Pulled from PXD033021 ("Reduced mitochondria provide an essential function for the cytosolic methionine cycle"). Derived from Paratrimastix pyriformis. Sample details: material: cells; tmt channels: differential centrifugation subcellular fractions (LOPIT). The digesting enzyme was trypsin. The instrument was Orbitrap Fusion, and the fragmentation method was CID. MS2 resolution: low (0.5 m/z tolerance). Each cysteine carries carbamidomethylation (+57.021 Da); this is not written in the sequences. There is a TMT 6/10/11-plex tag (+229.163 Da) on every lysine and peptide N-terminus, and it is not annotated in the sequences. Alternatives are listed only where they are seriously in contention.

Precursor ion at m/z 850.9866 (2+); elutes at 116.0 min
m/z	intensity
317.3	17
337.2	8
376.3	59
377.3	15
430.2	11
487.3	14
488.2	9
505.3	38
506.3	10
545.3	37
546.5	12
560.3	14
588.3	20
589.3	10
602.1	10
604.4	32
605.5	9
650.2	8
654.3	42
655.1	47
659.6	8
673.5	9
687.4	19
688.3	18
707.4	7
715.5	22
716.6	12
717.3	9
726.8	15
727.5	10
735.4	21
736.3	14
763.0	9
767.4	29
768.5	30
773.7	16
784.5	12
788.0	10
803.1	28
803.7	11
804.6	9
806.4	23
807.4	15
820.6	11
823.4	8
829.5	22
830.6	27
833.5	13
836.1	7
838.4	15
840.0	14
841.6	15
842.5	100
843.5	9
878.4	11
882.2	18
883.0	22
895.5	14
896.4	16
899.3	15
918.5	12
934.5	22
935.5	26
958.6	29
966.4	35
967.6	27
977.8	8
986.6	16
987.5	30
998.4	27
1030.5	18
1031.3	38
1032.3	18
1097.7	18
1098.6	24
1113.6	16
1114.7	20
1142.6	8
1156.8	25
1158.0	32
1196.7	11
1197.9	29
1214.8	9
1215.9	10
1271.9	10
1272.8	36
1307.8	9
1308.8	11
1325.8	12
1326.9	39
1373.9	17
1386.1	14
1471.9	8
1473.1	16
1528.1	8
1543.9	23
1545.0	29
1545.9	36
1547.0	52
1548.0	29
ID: SLGTFAQYVEK
Certainty: near certain
Modified residues: only the fixed ones
Bond coverage: 10 of 10
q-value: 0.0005
Protein: Serine/threonine-protein phosphatase 2A 65 kDa regulatory subunit A beta (PAPYR_3835, A0ABQ8ULQ0)
Position in protein: 195-205
Observed mass: 1699.959 Da
Explained peaks:
m/z 317.3: b1
m/z 376.3: y1
m/z 377.3: y1 isotope
m/z 430.2: b2
m/z 487.3: b3
m/z 505.3: y2
m/z 506.3: y2 isotope
m/z 560.3: a4
m/z 588.3: b4
m/z 604.4: y3
m/z 605.5: y3 isotope
m/z 707.4: a5
m/z 735.4: b5
m/z 767.4: y4
m/z 806.4: b6
m/z 807.4: b6 isotope
m/z 878.4: y5-NH3
m/z 895.5: y5
m/z 934.5: b7
m/z 966.4: y6
m/z 967.6: y6 isotope
m/z 1097.7: b8
m/z 1113.6: y7
m/z 1196.7: b9
m/z 1214.8: y8
m/z 1325.8: b10